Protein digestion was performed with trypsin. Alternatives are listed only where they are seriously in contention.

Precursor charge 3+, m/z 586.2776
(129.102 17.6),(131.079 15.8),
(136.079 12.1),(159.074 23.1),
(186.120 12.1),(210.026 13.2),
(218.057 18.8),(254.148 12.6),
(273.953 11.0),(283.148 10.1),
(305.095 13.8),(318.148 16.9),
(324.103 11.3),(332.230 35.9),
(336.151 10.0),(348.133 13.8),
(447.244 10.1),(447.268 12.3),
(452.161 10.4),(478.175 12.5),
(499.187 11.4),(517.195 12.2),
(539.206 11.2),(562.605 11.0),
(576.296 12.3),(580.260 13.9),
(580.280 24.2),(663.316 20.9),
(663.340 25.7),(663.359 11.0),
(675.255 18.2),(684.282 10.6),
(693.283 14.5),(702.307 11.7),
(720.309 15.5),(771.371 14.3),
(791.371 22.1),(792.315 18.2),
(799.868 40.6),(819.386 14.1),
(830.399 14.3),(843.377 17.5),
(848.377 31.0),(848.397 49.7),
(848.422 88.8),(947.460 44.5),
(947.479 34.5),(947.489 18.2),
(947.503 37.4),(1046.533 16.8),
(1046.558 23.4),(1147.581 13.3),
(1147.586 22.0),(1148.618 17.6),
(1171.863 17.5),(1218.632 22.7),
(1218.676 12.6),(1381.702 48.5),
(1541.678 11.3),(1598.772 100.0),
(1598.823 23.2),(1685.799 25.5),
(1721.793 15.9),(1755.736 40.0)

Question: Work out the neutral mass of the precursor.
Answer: 1755.811 Da, where the mass equals 3 times (m/z − 1.00728).

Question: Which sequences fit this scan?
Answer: ASGC[Carbamidomethyl]YATVVGQSEDGKK (confidence 99%)

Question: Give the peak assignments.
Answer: 129.102 = y1-H2O; 159.074 = b2; 305.095 = SGC[Carbamidomethyl] internal; 324.103 = C[Carbamidomethyl]Y internal; 332.230 = y3; 452.161 = GC[Carbamidomethyl]YA internal; 576.296 = y5; 580.280 = prec-H2O(3+); 663.340 = y6; 771.371 = y14(2+); 791.371 = y15-NH3(2+); 799.868 = y15(2+); 830.399 = y8-H2O; 848.422 = y8; 947.479 = y9; 1046.558 = y10; 1147.586 = y11; 1218.632 = y12; 1381.702 = y13; 1598.772 = y15; 1685.799 = y16

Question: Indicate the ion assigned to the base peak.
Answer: That's y15 at m/z 1598.772, in other words the last 15 residues (GCYATVVGQSEDGKK), charge 1+.

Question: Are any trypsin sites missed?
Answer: The count is 1, after K16.